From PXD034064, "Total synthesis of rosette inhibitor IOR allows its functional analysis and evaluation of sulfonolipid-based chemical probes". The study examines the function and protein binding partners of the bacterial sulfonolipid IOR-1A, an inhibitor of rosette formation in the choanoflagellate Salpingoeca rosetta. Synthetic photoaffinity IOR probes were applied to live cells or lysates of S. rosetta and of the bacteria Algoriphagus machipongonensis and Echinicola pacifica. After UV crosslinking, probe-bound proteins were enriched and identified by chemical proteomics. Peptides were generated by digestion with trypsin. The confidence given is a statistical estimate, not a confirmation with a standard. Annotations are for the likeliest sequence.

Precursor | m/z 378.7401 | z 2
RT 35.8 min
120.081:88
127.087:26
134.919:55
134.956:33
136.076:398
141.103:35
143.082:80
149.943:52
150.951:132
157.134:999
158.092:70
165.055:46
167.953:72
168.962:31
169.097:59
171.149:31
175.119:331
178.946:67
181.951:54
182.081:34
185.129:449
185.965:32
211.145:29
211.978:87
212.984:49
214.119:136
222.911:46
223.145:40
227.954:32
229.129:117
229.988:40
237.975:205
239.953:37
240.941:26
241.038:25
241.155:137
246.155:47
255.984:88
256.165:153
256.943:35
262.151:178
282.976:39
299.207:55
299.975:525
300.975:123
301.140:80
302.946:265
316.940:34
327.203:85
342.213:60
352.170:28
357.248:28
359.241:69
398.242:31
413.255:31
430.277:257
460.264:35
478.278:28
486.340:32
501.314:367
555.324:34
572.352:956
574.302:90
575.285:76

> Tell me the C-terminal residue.
That is arginine (R).

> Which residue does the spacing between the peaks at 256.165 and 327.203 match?
The residue matching the gap of 71.038 is alanine (A), residue mass 71.037.

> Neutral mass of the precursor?
755.466 Da, obtained as 2 × (m/z − 1.00728).

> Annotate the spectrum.
157.134 a2
572.352 y6
185.129 b2
501.314 y5
175.119 y1
430.277 y4
256.165 b3
214.119 internal AAA
229.129 y2-NH3
327.203 b4
143.082 internal AA
158.092 y1-NH3
359.241 y3
342.213 y3-NH3
299.207 a4
246.155 y2
555.324 y6-NH3
398.242 b5
413.255 y4-NH3

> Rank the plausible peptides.
ALAAALAR
Probability correct: 99%
Runners-up: none

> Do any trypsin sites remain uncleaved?
Zero missed sites.